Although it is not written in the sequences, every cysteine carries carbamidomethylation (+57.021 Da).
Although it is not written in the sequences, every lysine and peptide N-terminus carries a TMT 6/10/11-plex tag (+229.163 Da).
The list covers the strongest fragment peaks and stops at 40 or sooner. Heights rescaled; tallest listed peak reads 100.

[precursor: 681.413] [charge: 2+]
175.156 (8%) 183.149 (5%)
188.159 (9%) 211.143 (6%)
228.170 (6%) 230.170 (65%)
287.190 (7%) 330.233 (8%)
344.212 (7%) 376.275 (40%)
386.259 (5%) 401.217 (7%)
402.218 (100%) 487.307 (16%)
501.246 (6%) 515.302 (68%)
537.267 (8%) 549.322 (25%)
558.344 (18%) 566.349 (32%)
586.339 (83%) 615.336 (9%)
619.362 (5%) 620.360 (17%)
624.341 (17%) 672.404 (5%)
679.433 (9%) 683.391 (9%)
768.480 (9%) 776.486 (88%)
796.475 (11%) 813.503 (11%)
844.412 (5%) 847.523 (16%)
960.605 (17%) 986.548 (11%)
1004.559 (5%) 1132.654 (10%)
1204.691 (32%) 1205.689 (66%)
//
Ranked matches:
* GDLAPLW[+3.9949]K, probability 0.90
PTMs: oxidation to kynurenine on W7 | Formula: C58[13C]8H106N12[15N]2O16 | Share of listed intensity explained: 73% | Species: Mus musculus | Precursor neutral mass: 1360.811 Da | Residues whose order the peaks leave open: none
Marked peaks:
402.22: b2
776.49: y4
586.34: b4
515.30: b3
230.17: intact tag
376.28: y1
566.35: y2
549.32: y2-NH3
558.34: a4
960.61: y6
487.31: a3
847.52: y5
796.48: b6
986.55: b7
679.43: y3
768.48: a6
683.39: b5
401.22: internal-PLW[+3.9949]
287.19: b1
211.14: internal-PL
672.40: precursor-H2O²⁺
183.15: internal-PL-CO

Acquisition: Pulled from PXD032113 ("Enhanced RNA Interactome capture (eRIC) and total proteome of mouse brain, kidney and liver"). The sample under study is from Mus musculus. Experimental condition: strain: C57BL/6J; genotype: wild type. For digestion, trypsin was used. The spectra were recorded on Orbitrap Fusion Lumos.